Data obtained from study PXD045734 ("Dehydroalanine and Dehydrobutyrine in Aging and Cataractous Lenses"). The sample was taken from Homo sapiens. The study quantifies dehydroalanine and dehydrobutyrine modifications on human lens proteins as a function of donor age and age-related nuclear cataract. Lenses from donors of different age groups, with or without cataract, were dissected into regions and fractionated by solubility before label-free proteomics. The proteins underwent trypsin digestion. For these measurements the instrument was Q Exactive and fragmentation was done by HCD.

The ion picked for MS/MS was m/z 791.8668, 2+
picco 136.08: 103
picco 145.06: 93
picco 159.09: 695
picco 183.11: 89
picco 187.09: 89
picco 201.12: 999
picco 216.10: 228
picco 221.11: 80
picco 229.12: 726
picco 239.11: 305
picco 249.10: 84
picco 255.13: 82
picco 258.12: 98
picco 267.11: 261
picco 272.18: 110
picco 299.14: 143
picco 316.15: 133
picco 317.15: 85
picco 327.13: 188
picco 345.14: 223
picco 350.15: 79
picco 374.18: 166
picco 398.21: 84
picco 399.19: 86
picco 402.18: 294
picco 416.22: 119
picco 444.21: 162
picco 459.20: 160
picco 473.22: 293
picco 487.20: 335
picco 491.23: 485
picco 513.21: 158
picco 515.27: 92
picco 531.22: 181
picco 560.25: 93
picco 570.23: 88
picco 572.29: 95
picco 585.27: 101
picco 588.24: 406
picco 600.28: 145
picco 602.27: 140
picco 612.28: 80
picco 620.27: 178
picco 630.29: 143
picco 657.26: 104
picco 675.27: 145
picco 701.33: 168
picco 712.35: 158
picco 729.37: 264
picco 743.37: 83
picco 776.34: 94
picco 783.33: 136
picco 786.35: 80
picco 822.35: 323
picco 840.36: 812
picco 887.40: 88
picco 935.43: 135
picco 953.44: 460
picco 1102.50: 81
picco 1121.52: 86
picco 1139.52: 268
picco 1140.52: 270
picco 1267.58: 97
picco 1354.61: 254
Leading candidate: VESGAWIGYEHTSF
Estimated probability: 0.99
Chemical formula: C73H99N17O23
Theoretical neutral mass: 1581.7100 Da
Backbone bonds with an ion: 8 of 13
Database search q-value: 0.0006
From protein: Beta-crystallin A3 (CRYBA1, P05813)
Species: Homo sapiens
Precursor neutral mass: 1581.719 Da
Specificity: one end was not made by the enzyme
Residues whose order the peaks leave open: V1-E2, G4-A5, H11-F14
Peak assignments: {"y4": 491.23, "y5": 620.27, "y6": 783.33, "y7": 840.36, "y8": 953.44, "y9": 1139.52, "y11": 1267.58, "y12": 1354.61, "b2": 229.12, "b3": 316.15, "b5": 444.21, "b6": 630.29, "b7": 743.37, "y4-H2O": 473.22, "y7-H2O": 822.35, "y8-H2O": 935.43, "y9-H2O": 1121.52, "b6-H2O": 612.28, "a2": 201.12, "a5": 416.22, "int. SG": 145.06, "int. SGA": 216.10, "int. HT": 239.11, "int. EH-H2O": 249.10, "int. AW": 258.12, "int. EH": 267.11, "int. ESGA": 345.14, "int. SGAW": 402.18, "int. GYEH": 487.20, "int. YEHT": 531.22, "Imm-Y": 136.08, "Imm-W": 159.09, "y9 iso1": 1140.52}